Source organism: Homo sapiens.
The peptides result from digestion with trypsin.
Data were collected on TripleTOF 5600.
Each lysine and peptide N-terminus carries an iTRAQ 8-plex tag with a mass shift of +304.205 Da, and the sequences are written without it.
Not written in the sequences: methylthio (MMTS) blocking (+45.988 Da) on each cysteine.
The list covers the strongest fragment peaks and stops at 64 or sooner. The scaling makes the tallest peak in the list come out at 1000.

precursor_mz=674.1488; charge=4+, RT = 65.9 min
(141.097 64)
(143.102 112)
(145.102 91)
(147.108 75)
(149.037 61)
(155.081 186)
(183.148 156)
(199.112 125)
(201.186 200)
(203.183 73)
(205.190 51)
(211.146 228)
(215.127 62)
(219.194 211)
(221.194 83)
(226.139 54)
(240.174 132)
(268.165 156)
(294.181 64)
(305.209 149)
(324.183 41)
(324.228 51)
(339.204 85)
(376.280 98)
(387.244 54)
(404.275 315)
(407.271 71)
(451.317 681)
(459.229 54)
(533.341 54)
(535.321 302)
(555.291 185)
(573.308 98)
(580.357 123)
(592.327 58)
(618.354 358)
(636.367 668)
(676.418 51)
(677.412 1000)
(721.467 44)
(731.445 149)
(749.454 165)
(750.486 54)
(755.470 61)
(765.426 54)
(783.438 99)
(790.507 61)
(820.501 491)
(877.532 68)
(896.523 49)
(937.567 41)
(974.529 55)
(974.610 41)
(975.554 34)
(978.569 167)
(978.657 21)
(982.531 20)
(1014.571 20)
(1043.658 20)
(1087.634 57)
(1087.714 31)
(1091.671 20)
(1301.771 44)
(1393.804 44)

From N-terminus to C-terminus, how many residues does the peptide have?
The peptide has 20 residues.

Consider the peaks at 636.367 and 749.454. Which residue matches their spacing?
Spacing 113.087 -> leucine or isoleucine (L/I), residue mass 113.084.

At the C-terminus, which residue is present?
K, lysine.

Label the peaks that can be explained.
- 451.317: y1
- 580.357: y2
- 677.412: y3
- 339.204: y3(2+)
- 790.507: y4
- 877.532: y5
- 978.569: y6
- 1091.671: y7
- 937.567: y15(2+)
- 404.275: b1
- 535.321: b2
- 636.367: b3
- 749.454: b4
- 820.501: b5
- 1087.634: b8
- 387.244: y4-17(2+)
- 618.354: b3-18
- 731.445: b4-18
- 376.280: a1
- 155.081: int. PG
- 268.165: int. PGL
- 324.228: int. PLL
- 305.209: intact tag

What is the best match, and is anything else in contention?
VMTIAPGLFGTPLLTSLPEK - 0.99